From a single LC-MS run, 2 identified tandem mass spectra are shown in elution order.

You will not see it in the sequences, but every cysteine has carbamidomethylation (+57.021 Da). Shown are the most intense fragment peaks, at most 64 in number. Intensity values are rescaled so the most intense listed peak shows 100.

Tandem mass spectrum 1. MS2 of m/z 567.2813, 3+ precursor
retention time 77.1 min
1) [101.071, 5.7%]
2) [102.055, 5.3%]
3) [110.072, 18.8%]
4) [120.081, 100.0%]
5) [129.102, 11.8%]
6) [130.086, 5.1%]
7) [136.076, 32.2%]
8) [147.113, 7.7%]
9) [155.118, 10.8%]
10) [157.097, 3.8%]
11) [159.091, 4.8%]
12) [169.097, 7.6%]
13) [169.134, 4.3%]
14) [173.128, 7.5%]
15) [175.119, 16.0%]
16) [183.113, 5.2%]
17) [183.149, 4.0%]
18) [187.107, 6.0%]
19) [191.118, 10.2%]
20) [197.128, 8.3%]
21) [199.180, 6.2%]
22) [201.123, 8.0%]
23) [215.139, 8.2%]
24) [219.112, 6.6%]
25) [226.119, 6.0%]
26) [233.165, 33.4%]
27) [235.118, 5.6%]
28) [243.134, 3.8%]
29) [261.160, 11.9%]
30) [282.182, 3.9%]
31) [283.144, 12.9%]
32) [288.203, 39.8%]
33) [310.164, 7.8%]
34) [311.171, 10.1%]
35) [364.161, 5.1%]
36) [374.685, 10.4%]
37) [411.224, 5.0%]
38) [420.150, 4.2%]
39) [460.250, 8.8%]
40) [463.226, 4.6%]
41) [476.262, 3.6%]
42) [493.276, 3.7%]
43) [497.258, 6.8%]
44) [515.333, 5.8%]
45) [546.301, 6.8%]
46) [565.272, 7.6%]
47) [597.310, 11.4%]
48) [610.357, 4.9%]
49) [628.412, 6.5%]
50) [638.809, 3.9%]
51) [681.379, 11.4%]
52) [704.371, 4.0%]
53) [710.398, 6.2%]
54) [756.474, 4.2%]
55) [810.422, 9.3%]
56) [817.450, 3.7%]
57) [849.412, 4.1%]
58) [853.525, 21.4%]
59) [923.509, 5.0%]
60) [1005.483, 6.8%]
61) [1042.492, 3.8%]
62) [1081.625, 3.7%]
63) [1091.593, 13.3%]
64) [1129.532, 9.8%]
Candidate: FLYFSNW[Dioxidation]LHGDLR
Confidence in the match: very likely, 85%
Annotation:
110.07: imm(H)
120.08: imm(F)
136.08: imm(Y)
159.09: imm(W)
175.12: y1
233.17: a2
261.16: b2
288.20: y2
420.15: internal SNW[Dioxidation]
460.25: y4
565.27: y9^2
597.31: y5
638.81: y10^2
710.40: y6
1129.53: y9

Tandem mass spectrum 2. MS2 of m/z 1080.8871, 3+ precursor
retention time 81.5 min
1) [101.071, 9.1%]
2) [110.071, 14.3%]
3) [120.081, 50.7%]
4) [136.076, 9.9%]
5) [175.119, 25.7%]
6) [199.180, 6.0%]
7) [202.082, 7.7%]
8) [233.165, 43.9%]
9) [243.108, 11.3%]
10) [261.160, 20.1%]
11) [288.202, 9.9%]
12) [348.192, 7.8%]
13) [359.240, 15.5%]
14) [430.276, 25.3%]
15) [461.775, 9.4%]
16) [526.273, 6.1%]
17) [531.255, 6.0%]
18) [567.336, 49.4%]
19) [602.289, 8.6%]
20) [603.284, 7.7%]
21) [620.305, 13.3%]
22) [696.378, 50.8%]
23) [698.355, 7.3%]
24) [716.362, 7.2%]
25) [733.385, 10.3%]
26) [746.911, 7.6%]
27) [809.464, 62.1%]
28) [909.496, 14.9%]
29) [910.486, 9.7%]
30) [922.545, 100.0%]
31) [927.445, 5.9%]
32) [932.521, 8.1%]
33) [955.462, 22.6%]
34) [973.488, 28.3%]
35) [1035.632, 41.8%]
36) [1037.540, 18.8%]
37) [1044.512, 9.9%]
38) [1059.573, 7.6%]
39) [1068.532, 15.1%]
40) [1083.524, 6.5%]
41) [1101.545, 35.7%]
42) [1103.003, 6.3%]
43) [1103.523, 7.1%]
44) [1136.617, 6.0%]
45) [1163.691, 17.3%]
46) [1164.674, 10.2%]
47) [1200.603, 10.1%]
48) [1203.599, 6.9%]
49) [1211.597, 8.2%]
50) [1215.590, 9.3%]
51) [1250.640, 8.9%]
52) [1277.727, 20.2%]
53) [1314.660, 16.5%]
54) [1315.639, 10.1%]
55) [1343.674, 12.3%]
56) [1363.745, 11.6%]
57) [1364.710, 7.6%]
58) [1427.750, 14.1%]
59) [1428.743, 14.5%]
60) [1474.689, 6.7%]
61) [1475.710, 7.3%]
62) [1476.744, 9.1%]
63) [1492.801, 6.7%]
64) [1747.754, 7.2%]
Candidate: FLSDANGLHLFQMGTDSQNQILLEHAALR selected as M+1
Confidence in the match: near certain, 99%
Annotation:
101.07: imm(Q)
110.07: imm(H)
120.08: imm(F)
175.12: y1
233.17: a2
243.11: internal QN
261.16: b2
288.20: y2
348.19: b3
359.24: y3
430.28: y4
461.78: y8^2
526.27: internal HLFQ
567.34: y5
696.38: y6
746.91: y13^2
809.46: y7
922.55: y8
955.46: b9
1035.63: y9
1068.53: b10
1103.00: b20^2
1163.69: y10
1277.73: y11
1343.67: b12
1492.80: y13

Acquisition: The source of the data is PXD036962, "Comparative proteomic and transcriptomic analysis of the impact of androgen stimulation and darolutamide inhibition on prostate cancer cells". The sample was obtained from Homo sapiens. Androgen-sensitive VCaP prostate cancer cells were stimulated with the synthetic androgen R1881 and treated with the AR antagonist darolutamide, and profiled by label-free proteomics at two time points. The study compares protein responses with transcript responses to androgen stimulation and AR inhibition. The sample: strain: VCaP; material: prostate cancer cell line. Digestion protease: trypsin. Instrument: Q Exactive Plus, HCD.